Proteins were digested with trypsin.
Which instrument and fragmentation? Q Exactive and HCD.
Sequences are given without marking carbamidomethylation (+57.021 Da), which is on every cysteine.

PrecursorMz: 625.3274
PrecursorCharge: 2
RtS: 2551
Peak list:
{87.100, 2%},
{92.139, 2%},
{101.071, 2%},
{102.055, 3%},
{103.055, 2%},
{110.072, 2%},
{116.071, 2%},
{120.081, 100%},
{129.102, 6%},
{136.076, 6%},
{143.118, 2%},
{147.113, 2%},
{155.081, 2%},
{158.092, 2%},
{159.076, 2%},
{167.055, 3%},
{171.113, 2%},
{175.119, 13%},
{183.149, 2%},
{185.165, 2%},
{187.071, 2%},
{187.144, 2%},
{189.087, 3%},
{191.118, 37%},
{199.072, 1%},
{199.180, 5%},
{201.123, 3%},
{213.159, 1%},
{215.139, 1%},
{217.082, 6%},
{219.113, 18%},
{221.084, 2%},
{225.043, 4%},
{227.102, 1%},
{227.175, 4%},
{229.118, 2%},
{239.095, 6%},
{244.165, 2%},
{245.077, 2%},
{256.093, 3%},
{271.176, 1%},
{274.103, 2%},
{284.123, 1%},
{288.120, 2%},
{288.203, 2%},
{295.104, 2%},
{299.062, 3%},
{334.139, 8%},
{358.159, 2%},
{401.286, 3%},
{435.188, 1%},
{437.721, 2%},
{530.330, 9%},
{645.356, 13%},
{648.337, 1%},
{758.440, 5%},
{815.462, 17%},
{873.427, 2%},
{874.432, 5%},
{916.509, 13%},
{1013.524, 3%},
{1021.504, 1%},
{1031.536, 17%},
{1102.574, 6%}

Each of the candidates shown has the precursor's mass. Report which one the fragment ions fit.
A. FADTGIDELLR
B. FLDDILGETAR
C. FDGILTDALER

A = FADTGIDELLR. Looking at matched b and y ions, we get 13 for A, 2 for B and 2 for C.

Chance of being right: 99%
Fragment assignments: immonium F at 120.081, a2 at 191.118, b2 at 219.113, y9 at 1031.536, y7 at 815.462, y5 at 645.356, y1 at 175.119, y8 at 916.509, y4 at 530.330, b3 at 334.139, y10 at 1102.574, internal-DT at 217.082, internal-LL-CO at 199.180, y6 at 758.440, internal-LL at 227.175, y3 at 401.286, internal-DT-CO at 189.087, immonium E at 102.055, internal-ID-CO at 201.123, y9-H2O at 1013.524, internal-DTG-H2O at 256.093, y2 at 288.203, internal-GI-CO at 143.118, internal-DE at 245.077, internal-TG at 159.076, internal-IDE at 358.159, internal-GI at 171.113, internal-ID at 229.118, internal-ADT at 288.120, y1-NH3 at 158.092, internal-DTG at 274.103, internal-AD at 187.071, y2-NH3 at 271.176, internal-DT-H2O at 199.072, b4 at 435.188